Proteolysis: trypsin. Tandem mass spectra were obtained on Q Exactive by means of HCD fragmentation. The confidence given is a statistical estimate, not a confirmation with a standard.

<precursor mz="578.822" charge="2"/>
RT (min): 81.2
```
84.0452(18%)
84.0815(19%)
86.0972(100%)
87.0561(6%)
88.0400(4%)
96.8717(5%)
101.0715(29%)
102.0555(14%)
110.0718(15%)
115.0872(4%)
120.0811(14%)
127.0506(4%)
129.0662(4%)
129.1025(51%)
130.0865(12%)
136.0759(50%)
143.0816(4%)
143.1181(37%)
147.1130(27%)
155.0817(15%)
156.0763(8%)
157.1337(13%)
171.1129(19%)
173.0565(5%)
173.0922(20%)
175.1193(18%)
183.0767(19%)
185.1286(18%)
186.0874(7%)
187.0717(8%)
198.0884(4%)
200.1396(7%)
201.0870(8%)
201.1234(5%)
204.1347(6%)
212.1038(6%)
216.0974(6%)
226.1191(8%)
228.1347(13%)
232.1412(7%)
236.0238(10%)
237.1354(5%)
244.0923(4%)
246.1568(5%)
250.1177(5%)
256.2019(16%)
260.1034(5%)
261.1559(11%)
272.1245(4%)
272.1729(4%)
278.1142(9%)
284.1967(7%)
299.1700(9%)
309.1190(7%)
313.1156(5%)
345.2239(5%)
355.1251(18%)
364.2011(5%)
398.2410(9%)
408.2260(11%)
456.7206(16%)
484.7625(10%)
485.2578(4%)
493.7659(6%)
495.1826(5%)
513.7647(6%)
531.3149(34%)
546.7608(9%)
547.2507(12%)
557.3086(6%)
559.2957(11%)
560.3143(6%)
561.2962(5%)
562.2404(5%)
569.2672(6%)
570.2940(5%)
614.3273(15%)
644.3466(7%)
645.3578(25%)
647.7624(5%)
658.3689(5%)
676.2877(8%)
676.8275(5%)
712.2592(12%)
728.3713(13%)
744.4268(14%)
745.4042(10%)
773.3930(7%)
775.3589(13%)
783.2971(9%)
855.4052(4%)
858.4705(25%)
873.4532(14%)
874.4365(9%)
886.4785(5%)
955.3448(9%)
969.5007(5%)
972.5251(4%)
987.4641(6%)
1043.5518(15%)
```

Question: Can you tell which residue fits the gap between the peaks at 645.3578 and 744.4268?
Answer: The residue matching the gap of 99.0690 is valine (V), residue mass 99.0684.

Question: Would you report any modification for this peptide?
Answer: No, there is none to report.

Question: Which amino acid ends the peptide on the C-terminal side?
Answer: Lysine (K)

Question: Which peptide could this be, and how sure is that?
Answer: IGQNVNPSSIK - very high, 99%

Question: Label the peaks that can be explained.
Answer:
mz,ion
84.0452,imm(Q-17)
84.0815,imm(K-17)
86.0972,imm(L/I)
87.0561,imm(N)
101.0715,imm(Q)
129.1025,y1-18
130.0865,y1-17
143.1181,a2
147.1130,y1
171.1129,b2
272.1245,int PSS
299.1700,b3
364.2011,y7-17^2
484.7625,y9-18^2
485.2578,y9-17^2
493.7659,y9^2
513.7647,y10-17^2
531.3149,y5
645.3578,y6
744.4268,y7
858.4705,y8
969.5007,y9-17
1043.5518,y10

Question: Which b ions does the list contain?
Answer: b2 and b3.

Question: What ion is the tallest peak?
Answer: The signal at m/z 86.0972 corresponds to imm(L/I), namely the immonium ion of leucine or isoleucine.

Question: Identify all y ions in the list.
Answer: y1, y5, y6, y7, y8, y9 and y10.